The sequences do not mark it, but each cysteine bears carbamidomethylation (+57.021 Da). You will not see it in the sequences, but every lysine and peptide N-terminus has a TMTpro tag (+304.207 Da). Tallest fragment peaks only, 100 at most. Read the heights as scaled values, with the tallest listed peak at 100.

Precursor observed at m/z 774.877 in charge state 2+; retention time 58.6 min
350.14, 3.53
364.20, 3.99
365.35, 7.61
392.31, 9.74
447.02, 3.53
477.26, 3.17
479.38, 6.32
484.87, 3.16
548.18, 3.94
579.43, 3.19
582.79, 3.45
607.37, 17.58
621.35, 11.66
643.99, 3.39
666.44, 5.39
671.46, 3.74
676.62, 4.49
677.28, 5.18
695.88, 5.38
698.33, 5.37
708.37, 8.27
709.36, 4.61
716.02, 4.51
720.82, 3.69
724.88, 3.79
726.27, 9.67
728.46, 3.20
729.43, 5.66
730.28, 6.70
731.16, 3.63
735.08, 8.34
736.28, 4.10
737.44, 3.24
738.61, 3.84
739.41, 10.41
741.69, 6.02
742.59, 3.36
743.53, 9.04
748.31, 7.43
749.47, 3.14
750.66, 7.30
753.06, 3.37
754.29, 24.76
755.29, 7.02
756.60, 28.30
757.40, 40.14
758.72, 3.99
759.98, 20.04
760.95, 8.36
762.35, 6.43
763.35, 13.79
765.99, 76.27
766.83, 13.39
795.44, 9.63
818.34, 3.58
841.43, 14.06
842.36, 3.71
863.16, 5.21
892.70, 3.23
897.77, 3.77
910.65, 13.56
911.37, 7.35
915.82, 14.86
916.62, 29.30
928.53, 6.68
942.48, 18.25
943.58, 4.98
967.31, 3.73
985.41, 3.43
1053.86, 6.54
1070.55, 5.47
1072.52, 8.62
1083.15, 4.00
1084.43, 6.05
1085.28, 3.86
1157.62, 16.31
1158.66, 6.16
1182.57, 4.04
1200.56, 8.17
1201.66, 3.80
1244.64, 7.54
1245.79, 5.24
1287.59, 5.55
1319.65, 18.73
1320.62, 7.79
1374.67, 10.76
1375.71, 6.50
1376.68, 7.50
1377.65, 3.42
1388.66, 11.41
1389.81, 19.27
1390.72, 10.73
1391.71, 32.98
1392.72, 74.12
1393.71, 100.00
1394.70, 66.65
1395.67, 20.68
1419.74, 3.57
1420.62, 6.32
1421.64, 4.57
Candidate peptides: {"SSQFSSGSQSSR": "secure, 99%"}
PTMs: only the fixed ones
Molecular formula: C56[13C]7H102N18[15N]2O25
Calculated monoisotopic mass: 1547.7501 Da
Intensity explained: 27%
Bonds covered: 10 of 11
Source protein: Keratin, type I cytoskeletal 14 (KRT14, P02533)
Species: Homo sapiens
Ions assigned: 765.99 [precursor-H2O++] | 754.29 [b4] | 942.48 [y9] | 607.37 [b3] | 1157.62 [y11] | 841.43 [b5] | 621.35 [y6] | 1374.67 [b11] | 392.31 [b1] | 795.44 [y8] | 1072.52 [b8] | 708.37 [y7] | 1200.56 [b9] | 755.29 [b4 iso1] | 928.53 [b6] | 1375.71 [b11 iso1] | 479.38 [b2] | 1158.66 [y11 iso1] | 1287.59 [b10] | 1070.55 [y10] | 943.58 [y9 iso1] | 709.36 [y7 iso1] | 1182.57 [b9-H2O] | 364.20 [a1] | 1201.66 [b9 iso1] | 842.36 [b5 iso1] | 477.26 [y4]

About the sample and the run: The sample was sourced from Homo sapiens. Experimental condition: strain: HEK293A; material: cells; extract: streptavidin pulldown of biotinylated proteins; multiplexed conditions: Galphaq(Q209L)-TurboID, Galphaq(wild type)-TurboID, TurboID-CaaX control. Proteins were cut into peptides with trypsin. Acquisition: CID on Orbitrap Fusion. Expect fragment mass errors of up to 0.5 m/z.